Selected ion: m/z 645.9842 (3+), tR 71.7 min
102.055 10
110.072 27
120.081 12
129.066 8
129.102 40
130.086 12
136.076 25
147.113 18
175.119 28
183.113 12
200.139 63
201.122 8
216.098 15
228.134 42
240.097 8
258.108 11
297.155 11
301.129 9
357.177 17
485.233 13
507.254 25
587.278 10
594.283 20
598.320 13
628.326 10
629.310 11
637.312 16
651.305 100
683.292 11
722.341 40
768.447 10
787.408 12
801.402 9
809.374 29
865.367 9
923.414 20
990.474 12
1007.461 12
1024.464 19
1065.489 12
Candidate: NLEQLGGTVTNSAGSGTSSR
Probability correct: 0.99
Formula: C76H130N26O33; Calculated monoisotopic mass: 1934.9294 Da; Precursor error: +0.7 ppm; Share of listed intensity explained: 63%; Cleavages seen: 12 of 19; Taxon: Mus musculus; Stretches of unproven order: N1-L2, G6-V9, G16-S19
Marked peaks:
ion	m/z
y7	651.305
a2	200.139
b2	228.134
y8	722.341
y9	809.374
y1	175.119
y5	507.254
y6	594.283
y10	923.414
y11	1024.464
b3	357.177
internal TN	216.098
b5	598.320
b4	485.233
internal TV-H2O	183.113
internal EQ	258.108
immonium E	102.055
internal EQ-H2O	240.097
internal AG	129.066
internal TV	201.122

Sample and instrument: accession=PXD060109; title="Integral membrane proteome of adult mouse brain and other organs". The sample was taken from Mus musculus. Enzymatic digestion was performed using trypsin.